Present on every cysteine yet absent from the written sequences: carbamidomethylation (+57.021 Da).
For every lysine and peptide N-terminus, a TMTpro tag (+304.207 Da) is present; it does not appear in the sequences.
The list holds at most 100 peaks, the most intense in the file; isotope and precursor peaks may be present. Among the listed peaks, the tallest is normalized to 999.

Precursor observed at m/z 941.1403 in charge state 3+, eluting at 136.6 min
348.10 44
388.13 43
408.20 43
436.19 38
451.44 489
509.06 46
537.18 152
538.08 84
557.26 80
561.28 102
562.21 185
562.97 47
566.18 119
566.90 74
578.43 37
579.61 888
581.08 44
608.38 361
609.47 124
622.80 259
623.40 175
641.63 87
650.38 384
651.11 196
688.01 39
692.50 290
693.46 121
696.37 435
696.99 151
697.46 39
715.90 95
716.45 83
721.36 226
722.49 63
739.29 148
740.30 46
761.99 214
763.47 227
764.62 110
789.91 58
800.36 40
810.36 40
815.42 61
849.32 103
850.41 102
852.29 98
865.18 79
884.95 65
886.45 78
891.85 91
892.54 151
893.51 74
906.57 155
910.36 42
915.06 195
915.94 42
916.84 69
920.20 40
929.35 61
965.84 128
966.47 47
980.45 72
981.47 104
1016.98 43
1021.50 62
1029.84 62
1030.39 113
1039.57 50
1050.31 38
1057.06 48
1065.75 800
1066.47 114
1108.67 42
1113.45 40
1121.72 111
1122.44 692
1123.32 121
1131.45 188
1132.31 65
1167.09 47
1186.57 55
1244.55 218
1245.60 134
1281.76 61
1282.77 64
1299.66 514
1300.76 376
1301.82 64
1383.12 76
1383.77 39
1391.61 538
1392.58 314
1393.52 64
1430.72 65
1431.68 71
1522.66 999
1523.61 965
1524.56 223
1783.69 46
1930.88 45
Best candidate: MSNYDTDLFMPYFEAIQK (very high)
Modified residues: only the fixed ones
Explained intensity: 61%
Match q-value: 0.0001
Source protein: Alanine--tRNA ligase, cytoplasmic (Aars1, Q8BGQ7)
Protein's organism: Mus musculus
Measured neutral mass: 2820.399 Da
Order not fixed by the main ion series: S2-Y4, D5-D7
Assigned peaks: 451.44 [y1 +K], 692.50 [y3 +IQ], 763.47 [y4 +A], 892.54 [y5 +E], 1039.57 [y6 +F], 1299.66 [y8 +PY], 650.38 [y8^2+], 1430.72 [y9 +M], 715.90 [y9^2+], 789.91 [y10^2+ +F], 436.19 [b1 +M], 800.36 [b4 +SNY], 1131.45 [b7 +DTD], 566.18 [b7^2+], 1244.55 [b8 +L], 622.80 [b8^2+], 1391.61 [b9 +F], 696.37 [b9^2+], 1522.66 [b10 +M], 761.99 [b10^2+], 810.36 [b11^2+ +P], 891.85 [b12^2+ +Y], 965.84 [b13^2+ +F], 1030.39 [b14^2+ +E], 1065.75 [b15^2+ +A], 1122.44 [b16^2+ +I], 561.28 [y2-H2O], 1281.76 [y8-H2O], 1282.77 [y8-NH3], 408.20 [a1], 693.46 [y3 13C], 764.62 [y4 13C], 893.51 [y5 13C], 1132.31 [b7 13C], 1245.60 [b8 13C], 1300.76 [y8 13C], 1392.58 [b9 13C], 1431.68 [y9 13C], 1523.61 [b10 13C]

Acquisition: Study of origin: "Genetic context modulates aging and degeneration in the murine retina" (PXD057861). Source species: Mus musculus. Sample conditions: material: retina; mixed conditions: nine mouse strains at 4, 12 and 18 months, both sexes, plus pooled carrier channel. Digestion: trypsin. Peptides were fragmented with CID and the spectra were recorded on Orbitrap Eclipse. Fragment masses are of low resolution, good to about 0.5 m/z.